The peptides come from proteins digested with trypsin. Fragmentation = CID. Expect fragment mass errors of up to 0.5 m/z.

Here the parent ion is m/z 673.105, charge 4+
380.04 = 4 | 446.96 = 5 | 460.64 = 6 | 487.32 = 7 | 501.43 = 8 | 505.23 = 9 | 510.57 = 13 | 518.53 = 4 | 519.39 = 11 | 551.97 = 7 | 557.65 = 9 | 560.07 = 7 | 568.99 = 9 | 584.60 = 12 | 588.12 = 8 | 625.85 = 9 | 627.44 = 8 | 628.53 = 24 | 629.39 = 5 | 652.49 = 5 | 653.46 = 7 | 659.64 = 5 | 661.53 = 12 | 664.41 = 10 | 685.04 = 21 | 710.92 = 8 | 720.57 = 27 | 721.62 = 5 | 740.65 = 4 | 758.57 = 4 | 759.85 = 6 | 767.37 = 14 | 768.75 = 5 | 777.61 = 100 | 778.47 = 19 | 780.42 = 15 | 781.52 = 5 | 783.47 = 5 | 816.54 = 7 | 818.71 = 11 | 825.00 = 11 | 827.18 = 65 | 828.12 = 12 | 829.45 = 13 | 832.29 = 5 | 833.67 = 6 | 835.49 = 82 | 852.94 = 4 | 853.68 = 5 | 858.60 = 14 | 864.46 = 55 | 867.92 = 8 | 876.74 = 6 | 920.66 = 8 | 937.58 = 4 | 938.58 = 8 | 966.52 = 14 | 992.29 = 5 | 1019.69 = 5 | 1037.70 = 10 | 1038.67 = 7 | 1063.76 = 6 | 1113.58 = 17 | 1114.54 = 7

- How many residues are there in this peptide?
  26 residues.

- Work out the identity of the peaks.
  777.61 y13^2
835.49 y24^3
827.18 y14^2
864.46 y25^3
720.57 y12^2
628.53 y10^2
685.04 y11^2
661.53 b15^2
519.39 b12^2
1037.70 b12
625.85 b14^2
568.99 b13^2
938.58 b11
1038.67 b12 13C
876.74 y15^2
992.29 y18^2

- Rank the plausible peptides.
  VSGGLHGVGSSVVNALSQDLEVYVHR(+10) (near certain, 99%)

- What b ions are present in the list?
  b11, b12, b13, b14 and b15.

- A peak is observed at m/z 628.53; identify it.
  It is y10^2 at m/z 628.53: the last 10 residues (SQDLEVYVHR), charge 2+.

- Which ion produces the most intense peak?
  That's y13^2 at m/z 777.61, in other words the last 13 residues (NALSQDLEVYVHR), charge 2+.